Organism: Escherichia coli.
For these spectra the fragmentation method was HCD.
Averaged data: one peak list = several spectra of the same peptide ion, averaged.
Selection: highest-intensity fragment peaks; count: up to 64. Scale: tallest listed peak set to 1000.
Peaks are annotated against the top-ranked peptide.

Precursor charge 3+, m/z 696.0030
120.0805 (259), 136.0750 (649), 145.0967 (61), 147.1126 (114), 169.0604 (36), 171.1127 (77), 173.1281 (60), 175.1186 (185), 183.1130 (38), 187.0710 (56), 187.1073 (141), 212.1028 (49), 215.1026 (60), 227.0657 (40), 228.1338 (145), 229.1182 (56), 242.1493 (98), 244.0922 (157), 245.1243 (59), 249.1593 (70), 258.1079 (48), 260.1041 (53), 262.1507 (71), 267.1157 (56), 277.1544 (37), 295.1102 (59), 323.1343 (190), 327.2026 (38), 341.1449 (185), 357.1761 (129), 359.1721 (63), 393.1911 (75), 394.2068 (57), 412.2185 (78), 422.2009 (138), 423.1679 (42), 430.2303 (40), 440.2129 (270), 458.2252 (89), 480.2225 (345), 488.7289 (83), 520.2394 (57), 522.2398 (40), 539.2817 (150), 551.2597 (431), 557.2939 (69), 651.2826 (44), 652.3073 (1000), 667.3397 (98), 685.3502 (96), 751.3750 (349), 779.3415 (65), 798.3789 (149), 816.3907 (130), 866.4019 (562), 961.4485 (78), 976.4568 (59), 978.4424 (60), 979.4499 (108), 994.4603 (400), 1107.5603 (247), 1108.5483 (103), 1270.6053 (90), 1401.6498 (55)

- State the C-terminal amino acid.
  Arginine, i.e. R.

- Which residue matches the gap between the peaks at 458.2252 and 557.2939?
  The match is valine (V): gap 99.0687, residue mass 99.0684.

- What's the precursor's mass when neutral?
  In daltons, 2084.987, from (m/z − 1.00728) × 3.

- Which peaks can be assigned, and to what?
  y1 +R = 175.1186, y2 +S = 262.1507, y3 +M = 393.1911, y4 +S = 480.2225, y5 +A = 551.2597, y6 +T = 652.3073, y7 +V = 751.3750, y8 +D = 866.4019, y9 +Q = 994.4603, y11 +YL = 1270.6053, y12 +M = 1401.6498, b2 +EG = 187.0710, b3 +A = 258.1079, b5 +TV = 458.2252, b6 +V = 557.2939, b7 +Q = 685.3502, b8 +M = 816.3907, b9 +Y = 979.4499, y2-NH3 = 245.1243, y9-H2O = 976.4568, y9-H2O²⁺ = 488.7289, b2-H2O = 169.0604, b4-H2O = 341.1449, b5-H2O = 440.2129, b6-H2O = 539.2817, b7-H2O = 667.3397, b8-H2O = 798.3789, b9-H2O = 961.4485, a5 = 430.2303, int. DV-CO = 187.1073, int. DV = 215.1026, int. VQ = 228.1338, int. LQ = 242.1493, int. QD = 244.0922, int. YL-CO = 249.1593, int. QM = 260.1041, int. MY-CO = 267.1157, int. YL = 277.1544, int. MY = 295.1102, int. VVQ = 327.2026, int. LQD = 357.1761, int. VQM = 359.1721, int. QMY = 423.1679, int. YLQD = 520.2394, int. VQMY = 522.2398, Y immonium = 136.0750

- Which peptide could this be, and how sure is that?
  - EGATVVQMYLQDVTASMSR, firm

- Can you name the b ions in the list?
  b2, b3, b5, b6, b7, b8 and b9.

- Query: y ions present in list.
  y1, y2, y3, y4, y5, y6, y7, y8, y9, y11 and y12.

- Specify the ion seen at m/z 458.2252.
  At m/z 458.2252 the ion is b5, which denotes the first 5 residues (EGATV), charge 1+.

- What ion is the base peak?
  The m/z 652.3073 peak is y6, meaning the last 6 residues (TASMSR), charge 1+.